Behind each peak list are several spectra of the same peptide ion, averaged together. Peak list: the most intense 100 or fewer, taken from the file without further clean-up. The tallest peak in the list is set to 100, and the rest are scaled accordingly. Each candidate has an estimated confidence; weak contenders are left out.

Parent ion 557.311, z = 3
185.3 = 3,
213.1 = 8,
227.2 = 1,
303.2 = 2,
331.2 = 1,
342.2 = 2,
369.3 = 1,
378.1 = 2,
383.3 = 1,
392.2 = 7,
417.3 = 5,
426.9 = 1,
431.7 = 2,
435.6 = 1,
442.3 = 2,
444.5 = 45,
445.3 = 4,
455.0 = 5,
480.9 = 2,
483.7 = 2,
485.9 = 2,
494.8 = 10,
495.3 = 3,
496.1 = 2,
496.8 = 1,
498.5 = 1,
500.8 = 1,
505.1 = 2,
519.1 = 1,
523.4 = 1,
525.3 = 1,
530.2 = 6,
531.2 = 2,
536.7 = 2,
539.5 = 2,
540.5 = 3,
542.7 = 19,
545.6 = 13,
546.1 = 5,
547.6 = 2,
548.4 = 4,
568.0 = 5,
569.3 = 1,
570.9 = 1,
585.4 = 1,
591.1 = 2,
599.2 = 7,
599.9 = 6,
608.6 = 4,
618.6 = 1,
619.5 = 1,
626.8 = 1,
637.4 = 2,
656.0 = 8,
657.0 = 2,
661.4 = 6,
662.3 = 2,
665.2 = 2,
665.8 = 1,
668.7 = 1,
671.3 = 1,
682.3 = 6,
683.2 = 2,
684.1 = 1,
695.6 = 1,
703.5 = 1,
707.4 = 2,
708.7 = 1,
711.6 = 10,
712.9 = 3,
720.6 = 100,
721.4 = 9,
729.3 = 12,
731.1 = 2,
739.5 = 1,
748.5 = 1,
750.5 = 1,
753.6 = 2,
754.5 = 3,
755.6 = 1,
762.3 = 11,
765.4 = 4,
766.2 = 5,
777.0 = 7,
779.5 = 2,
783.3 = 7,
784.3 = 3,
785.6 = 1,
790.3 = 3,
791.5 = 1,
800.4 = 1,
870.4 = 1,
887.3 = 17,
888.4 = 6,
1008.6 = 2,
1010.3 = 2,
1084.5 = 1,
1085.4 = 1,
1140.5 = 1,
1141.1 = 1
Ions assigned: b2 at 213.1, y3 at 303.2, b3 at 342.2, b7^2 at 392.2, y4 at 417.3, y8^2 at 444.5, b4 at 455.0, y9^2 at 494.8, y5 at 530.2, y5 isotope at 531.2, y10-H2O^2 at 542.7, y12-H2O^2 at 656.0, y6 at 661.4, y6 isotope at 662.3, b6 at 682.3, b6 isotope at 683.2, b13^2 at 712.9, y13-H2O^2 at 720.6, y13^2 at 729.3, b14^2 at 762.3, b7-H2O at 765.4, b7 at 783.3, b7 isotope at 784.3, y7 at 790.3, y8 at 887.3, y8 isotope at 888.4
Hits: {"VLELINTPEMLNGVK": "99%"}
Elemental formula: C74H128N18O23S
Calculated mass: 1668.9120 Da
Bonds covered: 12 of 14
Protein: Succinylornithine transaminase (astC, P77581)
Location: 295-309

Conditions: Organism of origin: Escherichia coli. Ion dissociation was performed by CID. Fragment masses are of low resolution, good to about 0.5 m/z.